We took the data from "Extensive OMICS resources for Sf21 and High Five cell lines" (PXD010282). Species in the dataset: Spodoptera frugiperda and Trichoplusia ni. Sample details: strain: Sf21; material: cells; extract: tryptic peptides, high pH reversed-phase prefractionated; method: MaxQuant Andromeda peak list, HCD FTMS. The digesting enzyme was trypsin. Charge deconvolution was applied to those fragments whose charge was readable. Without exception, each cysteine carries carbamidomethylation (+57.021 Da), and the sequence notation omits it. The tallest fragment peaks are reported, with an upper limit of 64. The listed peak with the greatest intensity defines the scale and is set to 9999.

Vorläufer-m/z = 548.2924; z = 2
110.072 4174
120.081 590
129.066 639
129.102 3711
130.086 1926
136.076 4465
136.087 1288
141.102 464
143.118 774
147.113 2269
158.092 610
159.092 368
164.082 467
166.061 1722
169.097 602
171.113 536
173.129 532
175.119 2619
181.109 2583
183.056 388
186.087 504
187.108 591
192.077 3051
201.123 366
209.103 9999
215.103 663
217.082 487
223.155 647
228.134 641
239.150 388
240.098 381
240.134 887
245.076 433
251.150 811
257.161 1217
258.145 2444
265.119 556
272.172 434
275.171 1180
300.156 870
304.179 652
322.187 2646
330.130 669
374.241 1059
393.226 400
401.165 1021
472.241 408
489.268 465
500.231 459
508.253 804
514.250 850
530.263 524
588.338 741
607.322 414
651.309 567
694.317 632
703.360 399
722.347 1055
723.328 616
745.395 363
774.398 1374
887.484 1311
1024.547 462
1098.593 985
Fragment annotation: 147.113 -> y1 +K | 275.171 -> y2 +Q | 374.241 -> y3 +V | 489.268 -> y4 +D | 588.338 -> y5 +V | 703.360 -> y6 +D | 774.398 -> y7 +A | 887.484 -> y8 +L | 1024.547 -> y9 +H | 209.103 -> b2 +AH | 322.187 -> b3 +L | 393.226 -> b4 +A | 508.253 -> b5 +D | 607.322 -> b6 +V | 722.347 -> b7 +D | 129.102 -> y1-H2O | 130.086 -> y1-NH3 | 257.161 -> y2-H2O | 258.145 -> y2-NH3 | 472.241 -> y4-NH3 | 304.179 -> b3-H2O | 181.109 -> a2 | 187.108 -> int. DV-CO | 215.103 -> int. DV | 223.155 -> int. HL-CO | 228.134 -> int. VQ | 251.150 -> int. HL | 300.156 -> int. LAD | 330.130 -> int. DVD | 401.165 -> int. ADVD | 110.072 -> Imm-H
Leading candidate: AHLADVDVQK
P(correct): 0.99
PTMs: none
Molecular formula: C47H78N14O16
Calculated monoisotopic mass: 1094.5720 Da
Explained intensity: 63%
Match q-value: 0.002
Measured neutral mass: 1094.570 Da
Specificity: one end was not made by the enzyme